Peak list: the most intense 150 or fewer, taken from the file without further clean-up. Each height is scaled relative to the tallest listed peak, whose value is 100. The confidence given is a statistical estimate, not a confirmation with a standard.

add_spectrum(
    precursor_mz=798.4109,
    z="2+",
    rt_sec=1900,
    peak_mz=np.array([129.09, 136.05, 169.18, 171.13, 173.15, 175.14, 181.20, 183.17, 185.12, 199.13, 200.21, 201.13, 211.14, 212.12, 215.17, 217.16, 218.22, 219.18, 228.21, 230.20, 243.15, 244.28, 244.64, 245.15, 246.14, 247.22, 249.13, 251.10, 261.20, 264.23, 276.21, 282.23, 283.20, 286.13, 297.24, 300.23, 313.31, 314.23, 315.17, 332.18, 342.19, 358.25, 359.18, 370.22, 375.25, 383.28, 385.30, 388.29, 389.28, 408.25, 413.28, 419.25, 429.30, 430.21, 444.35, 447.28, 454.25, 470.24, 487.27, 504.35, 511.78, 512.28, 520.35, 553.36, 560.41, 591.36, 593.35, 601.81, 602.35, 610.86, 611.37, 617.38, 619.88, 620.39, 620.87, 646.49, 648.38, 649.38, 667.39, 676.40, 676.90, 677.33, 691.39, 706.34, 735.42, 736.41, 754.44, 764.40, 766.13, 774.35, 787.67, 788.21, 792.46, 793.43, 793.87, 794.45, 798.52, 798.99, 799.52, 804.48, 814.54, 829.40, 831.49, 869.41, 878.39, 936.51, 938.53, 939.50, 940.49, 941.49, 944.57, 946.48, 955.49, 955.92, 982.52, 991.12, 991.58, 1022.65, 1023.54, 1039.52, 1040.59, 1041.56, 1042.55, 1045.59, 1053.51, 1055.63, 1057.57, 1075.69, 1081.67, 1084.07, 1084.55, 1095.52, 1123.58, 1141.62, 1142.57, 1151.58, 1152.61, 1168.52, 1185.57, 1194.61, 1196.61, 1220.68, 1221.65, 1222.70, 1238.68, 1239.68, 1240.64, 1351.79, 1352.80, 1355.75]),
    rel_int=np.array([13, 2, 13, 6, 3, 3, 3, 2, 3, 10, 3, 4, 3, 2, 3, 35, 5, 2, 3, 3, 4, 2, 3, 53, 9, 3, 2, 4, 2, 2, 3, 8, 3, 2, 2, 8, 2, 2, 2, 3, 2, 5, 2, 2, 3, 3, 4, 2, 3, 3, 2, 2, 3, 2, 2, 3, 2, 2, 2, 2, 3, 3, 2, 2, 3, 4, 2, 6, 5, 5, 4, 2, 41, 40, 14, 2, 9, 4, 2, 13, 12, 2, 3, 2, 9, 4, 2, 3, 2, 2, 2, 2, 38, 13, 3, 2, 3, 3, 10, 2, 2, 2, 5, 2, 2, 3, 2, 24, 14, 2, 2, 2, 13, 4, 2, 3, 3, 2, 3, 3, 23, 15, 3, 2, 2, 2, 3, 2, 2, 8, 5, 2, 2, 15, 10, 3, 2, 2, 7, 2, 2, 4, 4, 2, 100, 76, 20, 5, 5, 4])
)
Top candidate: LMIPTTFGSGSEVTR [very strong, 99%]
Modifications: none
Precursor error: +3.0 ppm
Share of listed intensity explained: 54%
Bond coverage: 13 of 14
From protein: Iron-containing alcohol dehydrogenase (Nmar_0161, A9A1T6)
Residues: 102-116
Species: Nitrosopumilus maritimus
Precursor neutral mass: 1594.807 Da
Peaks accounted for:
y1	175.14
a2	217.16
b2	245.15
y2	276.21
y3	375.25
y4-NH3	487.27
y4	504.35
y5	591.36
y12++	619.88
y6	648.38
y6 iso1	649.38
y13++	676.40
y7	735.42
y7 iso1	736.41
y8	792.46
y8 iso1	793.43
b7	804.48
y9	939.50
y9 iso1	940.49
y10-H2O	1022.65
y10-NH3	1023.54
y10	1040.59
y10 iso1	1041.56
y11-H2O	1123.58
y11	1141.62
y11 iso1	1142.57
y12-H2O	1220.68
y12	1238.68
y12 iso1	1239.68
y13	1351.79
y13 iso1	1352.80

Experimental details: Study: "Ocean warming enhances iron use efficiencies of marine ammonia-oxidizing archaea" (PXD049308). Sample organism: Nitrosopumilus maritimus SCM1. The sample: strain: SCM1; material: whole cells; medium: trace metal clean medium with 1 mM ammonia. For digestion, trypsin was used. MS/MS acquired on Orbitrap Fusion. Fragment masses are of low resolution, good to about 0.5 m/z.